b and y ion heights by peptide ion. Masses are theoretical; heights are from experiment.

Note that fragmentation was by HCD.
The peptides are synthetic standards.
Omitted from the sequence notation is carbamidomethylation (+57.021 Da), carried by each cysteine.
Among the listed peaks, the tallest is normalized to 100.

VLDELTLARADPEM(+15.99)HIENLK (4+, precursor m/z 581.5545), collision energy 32
147.113|18 [y1]
213.160|36 [b2]
260.197|5 [y2]
328.187|9 [b3]
374.240|10 [y3]
377.216|9 [y6^2]
450.734|14 [y7^2]
457.229|2 [b4]
503.282|19 [y4]
513.924|1 [y13^3]
515.255|3 [y8^2]
551.619|1 [y14^3]
563.782|100 [y9^2]
585.302|8 [y15^3]
616.366|15 [y5]
621.295|2 [y10^2]
622.996|15 [y16^3]
656.814|1 [y11^2]
666.010|8 [y17^3]
704.353|32 [y18^3]
726.368|1 [b19^3]
734.864|5 [y12^2]
742.047|8 [y19^3]
753.425|17 [y6]
770.383|14 [y13^2]
826.925|24 [y14^2]
854.422|4 [b15^2]
877.449|57 [y15^2]
900.461|7 [y7]
933.991|23 [y16^2]
998.512|7 [y17^2]
1029.503|2 [y8]
1056.026|6 [y18^2]
1126.556|11 [y9]
1312.620|1 [y11]

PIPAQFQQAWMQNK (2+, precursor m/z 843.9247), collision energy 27
147.113|1 [y1]
211.144|8 [b2]
261.156|5 [y2]
308.197|1 [b3]
379.234|1 [b4]
389.214|3 [y3]
507.293|1 [b5]
520.255|7 [y4]
654.361|1 [b6]
654.811|2 [y10^2]
690.330|1 [y11^2]
706.334|6 [y5]
738.856|100 [y12^2]
777.371|5 [y6]
782.420|1 [b7]
795.398|3 [y13^2]
905.430|4 [y7]
910.478|1 [b8]
981.515|2 [b9]
1033.488|4 [y8]
1167.595|1 [b10]
1180.557|8 [y9]
1298.635|1 [b11]
1308.615|3 [y10]
1379.652|2 [y11]
1476.705|10 [y12]

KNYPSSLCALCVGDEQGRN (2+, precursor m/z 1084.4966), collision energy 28
243.145|21 [b2]
289.162|4 [y2]
346.183|24 [y3]
406.208|100 [b3]
474.242|24 [y4]
503.261|7 [b4]
590.293|12 [b5]
603.284|71 [y5]
677.325|10 [b6]
718.311|9 [y6]
775.333|76 [y7]
790.409|31 [b7]
833.370|4 [y15^2]
874.401|42 [y8]
881.896|91 [y16^2]
950.440|18 [b8]
963.428|79 [y17^2]
1018.470|31 [b18^2]
1020.449|12 [y18^2]
1021.477|17 [b9]
1034.432|73 [y9]
1134.561|28 [b10]
1147.516|33 [y10]
1218.553|35 [y11]
1294.592|8 [b11]
1378.584|37 [y12]
1393.660|8 [b12]
1491.668|4 [y13]
1578.700|4 [y14]